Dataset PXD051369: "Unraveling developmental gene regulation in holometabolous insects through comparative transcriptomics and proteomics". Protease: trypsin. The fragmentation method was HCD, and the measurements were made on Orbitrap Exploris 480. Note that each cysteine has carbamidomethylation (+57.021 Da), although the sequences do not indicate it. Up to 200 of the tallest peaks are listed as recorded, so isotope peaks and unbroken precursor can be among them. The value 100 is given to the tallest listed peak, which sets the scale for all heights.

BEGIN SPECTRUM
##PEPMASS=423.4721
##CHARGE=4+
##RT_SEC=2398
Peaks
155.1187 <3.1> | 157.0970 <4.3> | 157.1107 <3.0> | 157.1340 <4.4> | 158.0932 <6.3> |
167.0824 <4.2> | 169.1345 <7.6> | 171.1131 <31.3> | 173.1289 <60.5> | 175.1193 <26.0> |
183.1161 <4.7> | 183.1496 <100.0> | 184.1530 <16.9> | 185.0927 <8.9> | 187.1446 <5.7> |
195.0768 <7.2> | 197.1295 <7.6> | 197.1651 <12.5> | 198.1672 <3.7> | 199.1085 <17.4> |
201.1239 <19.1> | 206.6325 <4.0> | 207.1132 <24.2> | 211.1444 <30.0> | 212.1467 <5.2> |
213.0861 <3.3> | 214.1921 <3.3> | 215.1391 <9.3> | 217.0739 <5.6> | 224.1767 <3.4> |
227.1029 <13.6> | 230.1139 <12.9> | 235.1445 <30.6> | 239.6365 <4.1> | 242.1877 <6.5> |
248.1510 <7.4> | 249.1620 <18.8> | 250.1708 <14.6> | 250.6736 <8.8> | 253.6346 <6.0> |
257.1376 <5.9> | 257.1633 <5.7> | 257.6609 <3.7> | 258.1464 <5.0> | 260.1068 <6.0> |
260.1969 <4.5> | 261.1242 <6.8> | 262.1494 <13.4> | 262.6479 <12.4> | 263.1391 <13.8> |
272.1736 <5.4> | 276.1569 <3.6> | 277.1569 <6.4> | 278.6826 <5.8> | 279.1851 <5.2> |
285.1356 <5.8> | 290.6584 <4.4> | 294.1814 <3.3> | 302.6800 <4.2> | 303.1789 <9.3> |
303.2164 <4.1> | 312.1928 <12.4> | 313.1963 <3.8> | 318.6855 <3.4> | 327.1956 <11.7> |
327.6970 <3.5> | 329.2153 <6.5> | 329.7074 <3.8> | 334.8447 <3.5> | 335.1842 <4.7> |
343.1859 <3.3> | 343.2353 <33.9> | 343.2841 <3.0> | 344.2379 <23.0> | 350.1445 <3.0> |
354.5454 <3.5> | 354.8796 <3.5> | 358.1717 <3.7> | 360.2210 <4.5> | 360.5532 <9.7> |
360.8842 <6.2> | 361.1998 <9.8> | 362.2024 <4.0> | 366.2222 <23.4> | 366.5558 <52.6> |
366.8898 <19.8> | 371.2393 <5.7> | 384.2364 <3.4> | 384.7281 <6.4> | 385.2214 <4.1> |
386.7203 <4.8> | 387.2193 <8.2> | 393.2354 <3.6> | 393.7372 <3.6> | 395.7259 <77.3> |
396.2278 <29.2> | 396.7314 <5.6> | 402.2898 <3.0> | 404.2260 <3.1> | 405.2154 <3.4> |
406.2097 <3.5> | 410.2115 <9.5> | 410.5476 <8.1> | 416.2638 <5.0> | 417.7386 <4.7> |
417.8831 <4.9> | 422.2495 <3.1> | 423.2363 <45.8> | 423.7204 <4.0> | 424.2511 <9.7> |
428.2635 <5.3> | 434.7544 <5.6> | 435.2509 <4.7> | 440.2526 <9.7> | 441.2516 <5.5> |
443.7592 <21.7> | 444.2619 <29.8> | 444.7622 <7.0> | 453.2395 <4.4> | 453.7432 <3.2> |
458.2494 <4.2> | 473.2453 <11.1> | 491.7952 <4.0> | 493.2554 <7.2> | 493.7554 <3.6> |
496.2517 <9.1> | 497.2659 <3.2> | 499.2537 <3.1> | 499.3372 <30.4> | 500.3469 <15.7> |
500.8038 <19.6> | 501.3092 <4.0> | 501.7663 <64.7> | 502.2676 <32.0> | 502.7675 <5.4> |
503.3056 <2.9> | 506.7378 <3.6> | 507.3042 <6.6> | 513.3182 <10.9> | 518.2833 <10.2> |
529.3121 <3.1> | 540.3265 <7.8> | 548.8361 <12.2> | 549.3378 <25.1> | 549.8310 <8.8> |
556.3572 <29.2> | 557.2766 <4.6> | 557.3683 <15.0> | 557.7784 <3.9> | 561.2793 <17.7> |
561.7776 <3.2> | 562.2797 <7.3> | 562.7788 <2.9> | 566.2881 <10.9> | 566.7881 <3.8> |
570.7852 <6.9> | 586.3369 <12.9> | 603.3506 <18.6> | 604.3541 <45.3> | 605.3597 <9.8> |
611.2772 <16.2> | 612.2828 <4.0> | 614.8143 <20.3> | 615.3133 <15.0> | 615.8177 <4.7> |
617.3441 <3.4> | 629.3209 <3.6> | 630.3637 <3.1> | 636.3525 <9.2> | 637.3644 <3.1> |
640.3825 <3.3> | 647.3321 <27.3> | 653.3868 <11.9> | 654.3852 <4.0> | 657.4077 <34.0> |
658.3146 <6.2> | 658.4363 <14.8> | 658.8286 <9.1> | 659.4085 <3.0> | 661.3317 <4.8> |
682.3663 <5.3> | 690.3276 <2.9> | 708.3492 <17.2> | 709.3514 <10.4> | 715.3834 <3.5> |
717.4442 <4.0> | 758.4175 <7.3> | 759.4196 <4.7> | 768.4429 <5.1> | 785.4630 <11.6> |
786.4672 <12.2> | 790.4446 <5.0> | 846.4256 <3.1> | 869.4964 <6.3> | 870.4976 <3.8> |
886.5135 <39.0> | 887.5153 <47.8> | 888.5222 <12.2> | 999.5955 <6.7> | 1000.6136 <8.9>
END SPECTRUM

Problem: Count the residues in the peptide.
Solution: It contains 14 residues.

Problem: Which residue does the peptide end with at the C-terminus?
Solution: Arginine, i.e. R.

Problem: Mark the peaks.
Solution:
175.1193,y1
272.1736,y2
653.3868,y5
327.1956,y5++
790.4446,y6
395.7259,y6++
453.2395,y7++
501.7663,y8++
334.8447,y8+++
566.2881,y9++
614.8143,y10++
410.2115,y10+++
263.1391,b2
158.0932,y1-NH3
636.3525,y5-NH3
318.6855,y5-NH3++
493.2554,y8-NH3++
557.2766,y9-H2O++
235.1445,a2
327.6970,y5++ iso1
396.2278,y6++ iso1
396.7314,y6++ iso2
410.5476,y10+++ iso1
453.7432,y7++ iso1
493.7554,y8-NH3++ iso1
502.2676,y8++ iso1
502.7675,y8++ iso2
557.7784,y9-H2O++ iso1
566.7881,y9++ iso1
615.3133,y10++ iso1
615.8177,y10++ iso2
654.3852,y5 iso1

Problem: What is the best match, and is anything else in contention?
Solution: VYLSPEPDHPQRPR
Probability correct: 99%
Looks chimeric with: AVPITQTGPVRK (3+, m/z 422.92): b2 171.1131, y2 303.2164, y4 499.3372, y5 556.3572, y6 657.4077, y7 785.4630, y8 886.5135, y9 999.5955